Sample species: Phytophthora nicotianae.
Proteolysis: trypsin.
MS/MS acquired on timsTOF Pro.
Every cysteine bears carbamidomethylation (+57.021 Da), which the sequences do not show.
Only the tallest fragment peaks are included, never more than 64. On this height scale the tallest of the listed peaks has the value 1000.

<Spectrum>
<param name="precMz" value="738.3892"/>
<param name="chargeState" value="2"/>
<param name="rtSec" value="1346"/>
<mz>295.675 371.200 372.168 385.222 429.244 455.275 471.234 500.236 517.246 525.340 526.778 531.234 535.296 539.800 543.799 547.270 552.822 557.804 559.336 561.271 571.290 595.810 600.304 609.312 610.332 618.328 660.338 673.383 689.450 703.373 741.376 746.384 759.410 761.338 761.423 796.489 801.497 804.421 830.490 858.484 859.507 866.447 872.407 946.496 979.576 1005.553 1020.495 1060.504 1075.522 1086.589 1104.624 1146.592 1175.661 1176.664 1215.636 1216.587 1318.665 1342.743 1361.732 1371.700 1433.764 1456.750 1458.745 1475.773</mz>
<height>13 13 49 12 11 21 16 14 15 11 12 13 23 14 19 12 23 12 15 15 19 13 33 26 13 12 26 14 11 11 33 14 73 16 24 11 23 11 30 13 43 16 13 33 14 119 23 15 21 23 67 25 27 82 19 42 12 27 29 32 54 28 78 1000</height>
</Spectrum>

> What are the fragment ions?
y7+ 759.410, y8+ 858.484, y9+ 1005.553, y10+ 1104.624, y10++ 552.822, y11+ 1175.661, y12+ 1361.732, b3+ 372.168, b4+ 471.234, y7-H2O++ 371.200, b5-H2O+ 600.304

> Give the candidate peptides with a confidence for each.
* NWAVFVSTGNRPK, 0.99